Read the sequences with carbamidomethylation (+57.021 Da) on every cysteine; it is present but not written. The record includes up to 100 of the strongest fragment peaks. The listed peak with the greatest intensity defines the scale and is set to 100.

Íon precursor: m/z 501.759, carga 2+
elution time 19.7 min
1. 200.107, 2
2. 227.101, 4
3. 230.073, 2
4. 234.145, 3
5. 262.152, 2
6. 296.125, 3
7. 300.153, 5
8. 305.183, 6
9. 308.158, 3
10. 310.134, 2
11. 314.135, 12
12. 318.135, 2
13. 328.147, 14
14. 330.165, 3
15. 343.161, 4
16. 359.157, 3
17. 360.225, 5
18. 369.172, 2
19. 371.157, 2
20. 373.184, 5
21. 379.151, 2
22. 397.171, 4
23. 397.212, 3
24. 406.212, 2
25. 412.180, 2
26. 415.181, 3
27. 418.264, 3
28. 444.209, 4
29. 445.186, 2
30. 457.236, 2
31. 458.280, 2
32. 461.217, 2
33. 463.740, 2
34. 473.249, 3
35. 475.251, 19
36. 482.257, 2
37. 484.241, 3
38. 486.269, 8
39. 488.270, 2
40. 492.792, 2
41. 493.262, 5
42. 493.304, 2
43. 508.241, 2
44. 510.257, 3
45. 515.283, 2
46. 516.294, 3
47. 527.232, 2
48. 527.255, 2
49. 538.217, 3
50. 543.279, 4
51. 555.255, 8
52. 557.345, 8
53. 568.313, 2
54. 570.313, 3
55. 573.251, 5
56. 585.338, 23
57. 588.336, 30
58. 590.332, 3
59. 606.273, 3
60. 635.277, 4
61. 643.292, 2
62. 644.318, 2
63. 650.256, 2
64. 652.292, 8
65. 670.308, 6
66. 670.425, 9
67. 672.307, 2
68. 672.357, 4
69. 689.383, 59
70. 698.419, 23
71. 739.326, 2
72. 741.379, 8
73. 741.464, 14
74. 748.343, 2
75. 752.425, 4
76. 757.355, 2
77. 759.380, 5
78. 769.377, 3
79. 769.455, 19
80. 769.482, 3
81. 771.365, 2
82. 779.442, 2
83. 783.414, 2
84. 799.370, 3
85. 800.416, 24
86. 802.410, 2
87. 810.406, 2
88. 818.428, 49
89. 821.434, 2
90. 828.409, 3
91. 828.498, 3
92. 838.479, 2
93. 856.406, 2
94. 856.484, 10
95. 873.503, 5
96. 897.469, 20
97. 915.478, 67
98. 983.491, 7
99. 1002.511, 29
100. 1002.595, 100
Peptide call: SPETLDNVK
Estimated probability: 0.99
Modified residues: none | Theoretical neutral mass: 1001.5029 Da | Intensity explained: 46% | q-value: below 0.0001 | Source protein: Acetylornithine aminotransferase 2 (argD2, Q9A652) | Location: 303-311 | Taxon: Caulobacter vibrioides | Neutral mass: 1001.503 Da
Assignments: 360.225 [y3]; 475.251 [y4]; 588.336 [y5]; 689.383 [y6]; 818.428 [y7]; 915.478 [y8]; 314.135 [b3]; 415.181 [b4]; 643.292 [b6]; 856.406 [b8]; 457.236 [y4-H2O]; 672.357 [y6-NH3]; 800.416 [y7-H2O]; 897.469 [y8-H2O]; 296.125 [b3-H2O]; 397.171 [b4-H2O]; 510.257 [b5-H2O]; 739.326 [b7-H2O]; 828.409 [a8]; 1002.511 [prec]; 330.165 [TLD internal]; 343.161 [LDN internal]; 444.209 [TLDN internal]; 670.308 [PETLDN internal]
Probable second peptide in the scan: RSEIVLASK (2+, m/z 501.80): 234.145 [y2]; 305.183 [y3]; 373.184 [b3]; 418.264 [y4]; 486.269 [b4]; 585.338 [b5]; 698.419 [b6]; 769.455 [b7]; 856.484 [b8]

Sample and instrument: The sample derives from Caulobacter vibrioides NA1000. Washed cell pellets lysed by pressure disruption with 0.01% SDS; FASP with DTT/iodoacetamide and overnight trypsin digestion; nanoElute C18 25 cm nano-LC coupled to timsTOF Pro, DDA-PASEF, Mascot search. Sample details: strain: NA1000; material: whole cells. Proteins were subjected to digestion with trypsin. Acquisition instrument: timsTOF Pro.